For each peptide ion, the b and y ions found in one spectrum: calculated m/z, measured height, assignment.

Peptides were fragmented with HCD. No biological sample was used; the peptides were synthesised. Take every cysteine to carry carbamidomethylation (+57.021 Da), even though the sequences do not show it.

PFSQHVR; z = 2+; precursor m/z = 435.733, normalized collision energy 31
175.119 44 y1+
245.128 17 b2+
270.156 1 y4++
274.187 6 y2+
299.143 1 b5++
313.672 4 y5++
332.160 7 b3+
348.677 1 b6++
387.206 12 y6++
411.246 12 y3+
460.219 3 b4+
539.305 12 y4+
597.278 3 b5+
626.337 100 y5+
773.405 67 y6+

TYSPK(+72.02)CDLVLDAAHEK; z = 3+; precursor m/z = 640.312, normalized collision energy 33
147.113 22 y1+
207.111 9 y3++
265.118 74 b2+
276.155 7 y2+
352.150 12 b3+
392.203 8 y7++
413.214 29 y3+
484.251 15 y4+
555.289 35 y5+
649.319 7 b5+
670.315 61 y6+
783.400 100 y7+
882.468 33 y8+
995.552 11 y9+
1110.579 26 y10+

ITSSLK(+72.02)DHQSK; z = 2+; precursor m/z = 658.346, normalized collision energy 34
147.113 11 y1+
215.139 39 b2+
234.145 19 y2+
362.203 15 y3+
464.248 11 y7++
499.262 40 y4+
507.764 16 y8++
551.280 32 y9++
601.804 42 y10++
614.289 37 y5+
814.405 59 y6+
927.489 23 y7+
954.489 6 b8+
1014.521 35 y8+
1101.553 100 y9+
1202.601 32 y10+

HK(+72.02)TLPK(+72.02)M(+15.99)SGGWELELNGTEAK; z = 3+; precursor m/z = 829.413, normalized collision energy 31
147.113 100 y1+
174.100 15 y3++
218.150 34 y2+
310.156 5 y6++
325.187 7 b5++
338.182 28 b2+
347.193 25 y3+
366.698 4 y7++
425.245 60 b6++
448.240 4 y4+
498.763 8 b7++
542.279 15 b8++
552.283 4 y10++
552.314 42 b4+
570.790 2 b9++
619.305 34 y6+
645.322 59 y11++
649.367 33 b5+
692.340 19 b11++
732.389 32 y7+
745.860 3 y14++
756.861 12 b12++
813.403 32 b13++
849.483 18 b6+
861.431 42 y8+
934.467 43 b15++
974.515 39 y9+
1019.999 1 b17++
1075.028 2 y19++
1103.558 23 y10+
1140.572 5 b9+
1170.562 8 b20++
1197.593 44 b10+
1289.637 12 y11+
1346.659 8 y12+
1403.680 4 y13+
1490.712 5 y14+
1625.799 2 b13+
1637.748 3 y15+
1754.842 2 b14+